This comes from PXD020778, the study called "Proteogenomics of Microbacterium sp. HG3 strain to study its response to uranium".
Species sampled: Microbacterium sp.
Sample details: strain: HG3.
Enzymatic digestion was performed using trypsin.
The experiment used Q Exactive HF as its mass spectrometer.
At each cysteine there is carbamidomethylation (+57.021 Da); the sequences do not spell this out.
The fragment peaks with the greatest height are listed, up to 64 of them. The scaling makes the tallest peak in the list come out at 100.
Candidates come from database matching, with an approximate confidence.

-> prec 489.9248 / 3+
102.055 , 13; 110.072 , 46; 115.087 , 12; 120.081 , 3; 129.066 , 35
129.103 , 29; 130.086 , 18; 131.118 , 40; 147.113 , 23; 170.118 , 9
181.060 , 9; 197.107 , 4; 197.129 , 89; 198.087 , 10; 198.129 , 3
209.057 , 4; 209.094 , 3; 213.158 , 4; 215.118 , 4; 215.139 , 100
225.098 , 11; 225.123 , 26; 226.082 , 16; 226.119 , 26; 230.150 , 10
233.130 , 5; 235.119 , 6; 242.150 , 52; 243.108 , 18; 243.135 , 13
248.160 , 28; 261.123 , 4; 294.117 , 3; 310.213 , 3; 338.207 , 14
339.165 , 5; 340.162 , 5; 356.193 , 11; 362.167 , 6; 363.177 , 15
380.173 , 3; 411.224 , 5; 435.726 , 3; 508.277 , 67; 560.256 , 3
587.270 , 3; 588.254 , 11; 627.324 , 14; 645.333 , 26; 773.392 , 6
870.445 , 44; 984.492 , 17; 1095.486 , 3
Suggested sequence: QILENPQHPYTK [weak, 60%]; else EILQNPQHPYTK [very weak, 35%]
Peak labels (top candidate): 215.139 int(LE-CO); 508.277 y4; 242.150 b2; 110.072 Imm-H; 870.445 y7; 129.103 y1-H2O; 248.160 y2; 225.123 b2-NH3; 645.333 y5; 226.119 int(PQ); 147.113 y1; 130.086 y1-NH3; 984.492 y8; 363.177 int(PQH); 338.207 b3-NH3; 627.324 y5-H2O; 243.135 int(LE); 102.055 Imm-E; 230.150 y2-H2O; 773.392 y6; 235.119 int(HP); 411.224 y3; 340.162 int(NPQ); 233.130 int(PY-CO); 197.107 y3-H2O^2+; 261.123 int(PY); 435.726 y7^2+